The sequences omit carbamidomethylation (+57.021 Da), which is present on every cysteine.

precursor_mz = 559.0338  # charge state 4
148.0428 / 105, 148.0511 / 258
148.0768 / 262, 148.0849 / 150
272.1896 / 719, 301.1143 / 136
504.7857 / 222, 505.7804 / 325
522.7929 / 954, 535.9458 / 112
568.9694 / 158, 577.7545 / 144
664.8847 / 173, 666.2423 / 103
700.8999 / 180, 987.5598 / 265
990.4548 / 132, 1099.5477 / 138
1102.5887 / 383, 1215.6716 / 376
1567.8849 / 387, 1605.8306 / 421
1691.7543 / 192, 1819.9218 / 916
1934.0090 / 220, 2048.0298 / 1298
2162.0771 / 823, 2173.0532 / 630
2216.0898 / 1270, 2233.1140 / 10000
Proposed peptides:
- ANDIDVPAALIDSEIDVLRR with a calcium ion in place of two protons (+37.947 Da); the site is not settled - highly likely, 90%
What each peak is:
* 272.19 = y(4)++
* 301.11 = b(3)
* 664.88 = y(11)++
* 666.24 = b(6)
* 987.56 = y(8)
* 1102.59 = y(9)
* 1215.67 = y(10)
* 1567.88 = y(14)
* 1819.92 = y(16)
* 2048.03 = y(18)
* 2162.08 = y(19)
* 2233.11 = precursor

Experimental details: For digestion, trypsin was used. The experiment used Orbitrap Fusion Lumos as its mass spectrometer. Fragments with a clear isotope pattern were recalculated as singly charged ions.